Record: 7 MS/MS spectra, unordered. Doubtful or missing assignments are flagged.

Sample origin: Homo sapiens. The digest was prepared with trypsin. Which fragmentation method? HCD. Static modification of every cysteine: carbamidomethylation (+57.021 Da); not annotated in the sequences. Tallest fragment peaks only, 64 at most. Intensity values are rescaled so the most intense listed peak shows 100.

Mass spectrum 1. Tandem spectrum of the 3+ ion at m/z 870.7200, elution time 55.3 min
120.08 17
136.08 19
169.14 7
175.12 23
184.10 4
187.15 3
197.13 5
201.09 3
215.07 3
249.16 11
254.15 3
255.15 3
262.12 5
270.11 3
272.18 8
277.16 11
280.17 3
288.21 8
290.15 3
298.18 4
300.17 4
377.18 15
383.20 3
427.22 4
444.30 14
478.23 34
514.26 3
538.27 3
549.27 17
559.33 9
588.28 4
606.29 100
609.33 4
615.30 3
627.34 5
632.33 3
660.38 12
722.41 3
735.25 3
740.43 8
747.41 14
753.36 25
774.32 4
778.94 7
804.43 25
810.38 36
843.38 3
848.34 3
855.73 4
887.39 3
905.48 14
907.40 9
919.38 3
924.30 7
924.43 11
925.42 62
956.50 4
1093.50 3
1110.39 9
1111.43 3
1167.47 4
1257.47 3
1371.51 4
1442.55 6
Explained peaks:
ion	m/z
y1 +R	175.12
y2 +D	290.15
y3 +S	377.18
y4 +T	478.23
y5 +A	549.27
y6 +G	606.29
y7 +F	753.36
y8 +G	810.38
y9 +N(deam)	925.42
y6-H2O	588.28
y9-H2O	907.40
int IY-CO	249.16
int FN	262.12
int IY	277.16
int YLFN	538.27
Imm-F	120.08
Imm-Y	136.08
Call: VACGSSEGTIYLFNWN(deam)GFGATSDR
Estimated confidence: 80%
Alternatives: none in contention

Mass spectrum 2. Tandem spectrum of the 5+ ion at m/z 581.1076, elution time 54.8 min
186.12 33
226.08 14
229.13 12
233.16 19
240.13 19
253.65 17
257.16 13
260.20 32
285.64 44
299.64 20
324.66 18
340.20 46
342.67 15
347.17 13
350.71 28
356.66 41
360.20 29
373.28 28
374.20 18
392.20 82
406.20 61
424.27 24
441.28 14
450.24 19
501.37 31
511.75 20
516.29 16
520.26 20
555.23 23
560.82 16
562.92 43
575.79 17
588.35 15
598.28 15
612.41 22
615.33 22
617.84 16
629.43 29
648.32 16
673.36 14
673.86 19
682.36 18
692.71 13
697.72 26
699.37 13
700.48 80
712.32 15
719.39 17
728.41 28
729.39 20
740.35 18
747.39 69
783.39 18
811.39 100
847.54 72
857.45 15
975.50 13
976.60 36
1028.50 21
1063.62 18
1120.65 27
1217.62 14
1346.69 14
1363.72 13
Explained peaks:
ion	m/z
y2 +LK	260.20
y3 +L	373.28
y4 +K	501.37
y5 +Q	629.43
y6 +A	700.48
y7 +F	847.54
y7++	424.27
y8 +E	976.60
y9 +S	1063.62
y10 +G	1120.65
y10++	560.82
y11++ +N	617.84
y12 +E	1363.72
y12++	682.36
y19+++	697.72
b3 +AGK	257.16
b6 +GM(ox)H	598.28
b6++	299.64
b8 +GG	712.32
b8++	356.66
b9 +V	811.39
b9++	406.20
b12++ +PGG	511.75
b13++ +K	575.79
y5-NH3	612.41
y12-NH3	1346.69
y12-H2O++	673.36
y12-NH3++	673.86
b3-NH3	240.13
b8-CH4SO	648.32
b9-CH4SO	747.39
a9	783.39
int GK	186.12
int PGGK	340.20
int FAQ	347.17
int AQKL	441.28
int PGGKQF	615.33
Call: AGKGM(ox)HGGVPGGKQFIENGSEFAQKLLK
Estimated confidence: 99%
Alternatives: none in contention
Modifications: oxidation on M5 | Bond coverage: 17 of 27

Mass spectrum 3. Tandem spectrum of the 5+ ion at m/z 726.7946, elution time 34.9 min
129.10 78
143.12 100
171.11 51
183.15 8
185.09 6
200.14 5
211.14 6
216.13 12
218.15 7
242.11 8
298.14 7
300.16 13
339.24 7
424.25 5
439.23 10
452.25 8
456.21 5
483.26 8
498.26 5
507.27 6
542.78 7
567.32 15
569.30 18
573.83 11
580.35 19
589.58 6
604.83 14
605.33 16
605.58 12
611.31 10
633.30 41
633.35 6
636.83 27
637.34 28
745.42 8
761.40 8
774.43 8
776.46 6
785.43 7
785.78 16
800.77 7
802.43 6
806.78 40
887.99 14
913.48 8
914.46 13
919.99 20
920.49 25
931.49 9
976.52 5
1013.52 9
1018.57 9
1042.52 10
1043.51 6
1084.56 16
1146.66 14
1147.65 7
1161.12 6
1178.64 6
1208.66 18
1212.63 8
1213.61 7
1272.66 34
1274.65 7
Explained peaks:
ion	m/z
y2 +AK	218.15
y6	633.30
y7 +K	761.40
y12	1272.66
y12++	636.83
y18++	919.99
y22+++	745.42
y23+++ +S	774.43
y24+++ +P	806.78
b2 +AV	171.11
b3 +E	300.16
b10	1013.52
b10++	507.27
b11 +A	1084.56
b11++	542.78
b12 +Q	1212.63
y1-H2O	129.10
y2-H2O	200.14
y6-CH4SO	569.30
y12-CH4SO	1208.66
y12-CH4SO++	604.83
y18-CH4SO++	887.99
b5-H2O	456.21
b10-H2O++	498.26
a2	143.12
int PL-CO	183.15
int PS	185.09
int PL	211.14
int SK	216.13
int PSG	242.11
int PAE	298.14
int KPL	339.24
int PVGNA	439.23
int PSGPL	452.25
int PLSNA	483.26
int PVGNAK	567.32
int PSGPLK	580.35
int PLSNAQ	611.31
y12-CH4SO++ M+1	605.33
y12++ M+1	637.34
y18++ M+1	920.49
Call: AVESSKPLSNAQPSGPLKPVGNAKPAETLKPM(ox)GNAK
Estimated confidence: 90%
Alternatives: none in contention
Modifications: oxidation on M32 | Bond coverage: 12 of 35

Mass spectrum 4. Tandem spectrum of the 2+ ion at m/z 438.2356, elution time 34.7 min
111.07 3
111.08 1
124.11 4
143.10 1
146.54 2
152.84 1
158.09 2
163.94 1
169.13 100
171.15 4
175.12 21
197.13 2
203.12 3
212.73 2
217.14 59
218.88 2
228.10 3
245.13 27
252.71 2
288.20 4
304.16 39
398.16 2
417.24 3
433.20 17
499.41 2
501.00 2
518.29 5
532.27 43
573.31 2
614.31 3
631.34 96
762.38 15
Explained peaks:
ion	m/z
y1 +R	175.12
y2 +E	304.16
y3 +E	433.20
y4 +V	532.27
y5 +V	631.34
y6 +M	762.38
b2 +LM	245.13
y1-NH3	158.09
y5-NH3	614.31
a2	217.14
Call: LMVVEER
Estimated confidence: 99%
Alternatives: none in contention
Modifications: none | Bond coverage: 6 of 6

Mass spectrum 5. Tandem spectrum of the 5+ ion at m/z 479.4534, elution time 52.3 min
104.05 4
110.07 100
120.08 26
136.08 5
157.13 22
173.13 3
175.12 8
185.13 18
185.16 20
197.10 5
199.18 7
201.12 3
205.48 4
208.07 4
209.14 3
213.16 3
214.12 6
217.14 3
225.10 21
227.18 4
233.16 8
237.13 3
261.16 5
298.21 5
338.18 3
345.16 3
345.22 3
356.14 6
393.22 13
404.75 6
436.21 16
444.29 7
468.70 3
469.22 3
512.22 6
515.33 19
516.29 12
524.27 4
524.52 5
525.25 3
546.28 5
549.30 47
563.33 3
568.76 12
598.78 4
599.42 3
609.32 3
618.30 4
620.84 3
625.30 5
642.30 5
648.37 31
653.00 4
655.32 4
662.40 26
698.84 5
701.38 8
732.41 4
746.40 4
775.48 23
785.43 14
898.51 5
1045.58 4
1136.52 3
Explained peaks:
ion	m/z
y1 +R	175.12
y4 +SSS	436.21
y5 +L	549.30
y6 +V	648.37
y7 +H	785.43
y7++	393.22
y8 +L	898.51
y9 +F	1045.58
y13++	701.38
y17+++	609.32
y18+++ +M	653.00
b2 +VI	213.16
b12++	618.30
a2	185.16
int IS-CO	173.13
int SH-CO	197.10
int IS	201.12
int HV-CO	209.14
int SH	225.10
int IF-CO	233.16
int HV	237.13
int IF	261.16
int ISH	338.18
int SHM	356.14
int ISHM	469.22
Imm-M	104.05
Imm-H	110.07
Imm-F	120.08
Call: VISHMLSSHGGEIFLHVLSSSR
Estimated confidence: 99%
Alternatives: none in contention
Modifications: none | Bond coverage: 12 of 21
Probably co-isolated: AILFAVVAR [z=2] - b2 185.13, b3 298.21, y3 345.22, y4 444.29, y5 515.33, y6 662.40, y7 775.48

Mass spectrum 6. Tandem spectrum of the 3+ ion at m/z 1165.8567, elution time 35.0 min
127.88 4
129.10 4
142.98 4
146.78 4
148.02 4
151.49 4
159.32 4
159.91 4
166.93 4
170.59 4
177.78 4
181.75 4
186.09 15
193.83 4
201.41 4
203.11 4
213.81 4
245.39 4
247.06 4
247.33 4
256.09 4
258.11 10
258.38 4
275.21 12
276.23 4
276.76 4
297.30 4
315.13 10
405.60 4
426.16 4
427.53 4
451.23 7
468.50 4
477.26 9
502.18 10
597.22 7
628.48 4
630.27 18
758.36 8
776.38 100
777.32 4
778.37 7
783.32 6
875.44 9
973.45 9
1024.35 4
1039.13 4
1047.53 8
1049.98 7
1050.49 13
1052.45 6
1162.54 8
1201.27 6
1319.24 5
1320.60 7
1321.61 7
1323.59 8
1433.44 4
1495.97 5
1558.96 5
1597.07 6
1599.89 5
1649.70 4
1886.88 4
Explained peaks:
ion	m/z
y2 +KK	275.21
y4 +SD	477.26
y7 +PSD	776.38
y8 +V	875.44
y10 +TA	1047.53
y11 +D	1162.54
y13 +GT	1320.60
y21++	1049.98
b2 +NA	186.09
b3 +E	315.13
y1-H2O	129.10
y7-H2O	758.36
b4-NH3	426.16
b6-NH3	597.22
int EQ	258.11
int PGPQA	451.23
int PSDSD	502.18
int PSDSDK	630.27
y21++ M+1	1050.49
y13 M+1	1321.61
Call: NAEQNGPVDGQGDNPGPQAAEQGTDTAVPSDSDKK as its M+1 isotope
Estimated confidence: 45%
Alternatives: NAEQNGPVDGQGDNPGPQAAEQ(deam)GTDTAVPSDSDKK (20%); NAEQNGPVDGQGDNPGPQ(deam)AAEQGTDTAVPSDSDKK (20%)

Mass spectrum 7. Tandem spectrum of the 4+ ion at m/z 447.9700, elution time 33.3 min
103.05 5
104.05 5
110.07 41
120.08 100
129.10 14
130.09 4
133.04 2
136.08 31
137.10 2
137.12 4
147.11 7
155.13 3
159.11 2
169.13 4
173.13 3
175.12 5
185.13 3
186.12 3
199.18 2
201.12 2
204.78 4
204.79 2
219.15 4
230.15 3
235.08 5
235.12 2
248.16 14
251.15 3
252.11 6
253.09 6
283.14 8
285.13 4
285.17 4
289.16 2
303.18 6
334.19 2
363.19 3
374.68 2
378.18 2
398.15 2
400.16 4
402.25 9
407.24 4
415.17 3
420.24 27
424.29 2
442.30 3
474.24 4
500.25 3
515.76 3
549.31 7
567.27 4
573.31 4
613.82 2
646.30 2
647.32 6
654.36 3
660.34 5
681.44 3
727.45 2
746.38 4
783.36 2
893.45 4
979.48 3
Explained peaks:
ion	m/z
y1 +K	147.11
y2 +T	248.16
y3 +D	363.19
y4 +H	500.25
y5 +F	647.32
y6 +V	746.38
y7 +F	893.45
y8++ +H	515.76
y10++ +PV	613.82
y1-H2O	129.10
y1-NH3	130.09
y2-H2O	230.15
a2	283.14
int HP	235.12
int N(deam)H	253.09
int HF	285.13
int HPV	334.19
int FHD	400.16
Imm-H	110.07
Imm-F	120.08
Imm-Y	136.08
Call: FYN(deam)HPVHFVFHDTK
Estimated confidence: 65%
Alternatives: FYNHPVHFVFHDTK as its M+1 isotope (35%)
The extra dalton could be deamidation or an isotope peak.